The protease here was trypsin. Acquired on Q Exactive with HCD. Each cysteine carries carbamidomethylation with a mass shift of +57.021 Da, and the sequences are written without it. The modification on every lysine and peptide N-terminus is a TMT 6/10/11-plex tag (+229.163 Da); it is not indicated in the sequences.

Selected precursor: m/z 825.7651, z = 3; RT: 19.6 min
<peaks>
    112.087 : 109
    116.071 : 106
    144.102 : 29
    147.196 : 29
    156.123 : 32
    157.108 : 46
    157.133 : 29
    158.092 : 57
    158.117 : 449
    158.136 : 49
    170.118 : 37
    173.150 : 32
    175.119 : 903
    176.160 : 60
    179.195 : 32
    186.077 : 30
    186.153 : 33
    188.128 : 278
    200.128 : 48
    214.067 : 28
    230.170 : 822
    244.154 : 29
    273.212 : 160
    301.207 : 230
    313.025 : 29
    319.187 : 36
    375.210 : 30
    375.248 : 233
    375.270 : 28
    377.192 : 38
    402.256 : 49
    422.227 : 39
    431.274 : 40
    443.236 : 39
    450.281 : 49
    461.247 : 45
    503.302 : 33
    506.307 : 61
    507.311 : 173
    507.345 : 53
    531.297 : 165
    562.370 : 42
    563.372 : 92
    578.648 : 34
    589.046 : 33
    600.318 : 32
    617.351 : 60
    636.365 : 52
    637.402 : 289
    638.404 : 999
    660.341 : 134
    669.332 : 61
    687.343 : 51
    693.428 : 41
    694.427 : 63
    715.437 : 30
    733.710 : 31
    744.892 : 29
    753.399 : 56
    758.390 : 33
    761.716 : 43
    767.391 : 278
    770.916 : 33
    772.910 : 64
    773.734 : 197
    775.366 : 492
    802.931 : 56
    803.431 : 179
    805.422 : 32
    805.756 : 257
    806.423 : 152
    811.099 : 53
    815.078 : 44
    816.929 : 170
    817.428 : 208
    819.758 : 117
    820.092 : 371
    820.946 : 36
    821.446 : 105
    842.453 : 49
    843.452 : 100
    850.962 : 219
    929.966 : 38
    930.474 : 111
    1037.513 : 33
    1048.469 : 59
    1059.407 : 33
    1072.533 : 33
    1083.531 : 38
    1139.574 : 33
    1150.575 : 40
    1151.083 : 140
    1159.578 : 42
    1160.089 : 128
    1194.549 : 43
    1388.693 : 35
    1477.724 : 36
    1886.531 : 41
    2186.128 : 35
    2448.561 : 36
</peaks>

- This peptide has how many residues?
  A total of 18 residues.

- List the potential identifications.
  ATEEDGSEQKVPEATNRR
Assignment confidence: very high

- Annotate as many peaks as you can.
  175.119 y1; 617.351 y5; 843.452 y7; 422.227 y7(2+); 850.962 y13(2+); 1037.513 y16(2+); 301.207 b1; 402.256 b2; 531.297 b3; 660.341 b4; 775.366 b5; 1048.469 b8; 767.391 b10(2+); 816.929 b11(2+); 929.966 b13(2+); 1151.083 b17(2+); 157.108 y1-H2O; 158.092 y1-NH3; 600.318 y5-NH3; 842.453 y13-NH3(2+); 758.390 b10-H2O(2+); 273.212 a1; 503.302 a3; 819.758 precursor-H2O(3+); 820.092 precursor-NH3(3+); 443.236 internal ATNR; 669.332 internal PEATNR; 112.087 R-NH3 immonium; 230.170 tag ion; 817.428 b11(2+)+i

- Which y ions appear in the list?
  y1, y5, y7, y13 and y16.

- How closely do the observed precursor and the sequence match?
  The deviation from the calculated m/z of 825.7662 is -1.3 ppm.

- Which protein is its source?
  Antithrombin-III (Serpinc1, P32261), residues 63 to 80.

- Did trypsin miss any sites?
  The missed-cleavage count is 2, with no cut after K10 and R17.